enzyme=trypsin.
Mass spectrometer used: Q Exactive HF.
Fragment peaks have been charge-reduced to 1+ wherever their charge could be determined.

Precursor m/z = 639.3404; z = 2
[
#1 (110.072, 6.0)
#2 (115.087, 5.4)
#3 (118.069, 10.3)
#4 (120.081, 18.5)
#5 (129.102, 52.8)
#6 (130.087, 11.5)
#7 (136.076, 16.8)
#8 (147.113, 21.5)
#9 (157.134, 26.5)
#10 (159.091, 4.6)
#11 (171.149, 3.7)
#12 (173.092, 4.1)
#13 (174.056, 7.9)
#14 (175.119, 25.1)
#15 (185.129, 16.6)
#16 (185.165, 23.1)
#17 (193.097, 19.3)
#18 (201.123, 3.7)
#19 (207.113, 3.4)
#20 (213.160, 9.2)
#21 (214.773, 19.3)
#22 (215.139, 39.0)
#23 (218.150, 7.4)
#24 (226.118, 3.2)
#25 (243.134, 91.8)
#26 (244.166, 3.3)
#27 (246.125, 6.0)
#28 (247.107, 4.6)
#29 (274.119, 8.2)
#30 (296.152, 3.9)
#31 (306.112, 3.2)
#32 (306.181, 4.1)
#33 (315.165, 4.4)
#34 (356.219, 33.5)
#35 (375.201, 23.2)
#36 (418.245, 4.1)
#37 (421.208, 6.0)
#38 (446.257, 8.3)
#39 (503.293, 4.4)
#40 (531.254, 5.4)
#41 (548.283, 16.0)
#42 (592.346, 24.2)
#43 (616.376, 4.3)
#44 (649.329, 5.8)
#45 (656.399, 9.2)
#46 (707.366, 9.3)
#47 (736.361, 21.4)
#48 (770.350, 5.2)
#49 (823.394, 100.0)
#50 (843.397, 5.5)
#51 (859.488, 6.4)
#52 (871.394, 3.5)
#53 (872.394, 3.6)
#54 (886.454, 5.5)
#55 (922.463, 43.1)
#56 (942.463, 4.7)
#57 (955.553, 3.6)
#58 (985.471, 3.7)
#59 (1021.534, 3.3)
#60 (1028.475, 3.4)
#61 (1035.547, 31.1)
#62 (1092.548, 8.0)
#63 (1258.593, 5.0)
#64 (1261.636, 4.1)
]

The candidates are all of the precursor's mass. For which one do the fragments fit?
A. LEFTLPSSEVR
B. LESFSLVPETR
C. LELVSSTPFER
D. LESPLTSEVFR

Choice C (LELVSSTPFER). Matching the b and y ions to the spectrum gives 3 for A, 3 for B, 9 for C and 3 for D.

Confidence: secure, 99%
Peak annotations:
ion	m/z
y7	823.394
b2	243.134
y8	922.463
a2	215.139
b3	356.219
y9	1035.547
y1	175.119
internal LV-CO	185.165
y6	736.361
imm. F	120.081
y4	548.283
internal LV	213.160
y5	649.329
y4-NH3	531.254